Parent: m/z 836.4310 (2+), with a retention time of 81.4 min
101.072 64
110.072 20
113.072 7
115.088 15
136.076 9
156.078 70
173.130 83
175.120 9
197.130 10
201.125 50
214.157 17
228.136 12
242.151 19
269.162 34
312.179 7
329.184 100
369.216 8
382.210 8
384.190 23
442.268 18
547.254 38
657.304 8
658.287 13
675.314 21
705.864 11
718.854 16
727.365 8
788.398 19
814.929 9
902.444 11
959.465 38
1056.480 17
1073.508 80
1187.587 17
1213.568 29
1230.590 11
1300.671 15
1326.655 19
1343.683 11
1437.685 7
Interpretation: TVQLR(cit)NGNLQYDLH, probability 99%
Theoretical neutral mass: 1670.8376 Da | Mass error: +5.9 ppm | Bond coverage: 12 of 13 | Residues the ladder does not order: T1-V2
Interpreted peaks: 156.078 -> y1+, 269.162 -> y2+, 384.190 -> y3+, 547.254 -> y4+, 675.314 -> y5+, 788.398 -> y6+, 902.444 -> y7+, 959.465 -> y8+, 1073.508 -> y9+, 1230.590 -> y10+, 1343.683 -> y11+, 201.125 -> b2+, 329.184 -> b3+, 442.268 -> b4+, 657.304 -> y5-H2O+, 658.287 -> y5-NH3+, 1056.480 -> y9-NH3+, 1213.568 -> y10-NH3+, 1326.655 -> y11-NH3+, 727.365 -> y12-H2O++, 173.130 -> a2+, 214.157 -> QL-CO internal, 228.136 -> VQ internal, 242.151 -> QL internal, 101.072 -> Q immonium, 110.072 -> H immonium, 136.076 -> Y immonium

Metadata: The sample analysed here came from Homo sapiens. Experimental condition: material: saliva; clinical group: healthy; fraction: 3. The data were collected using HCD fragmentation.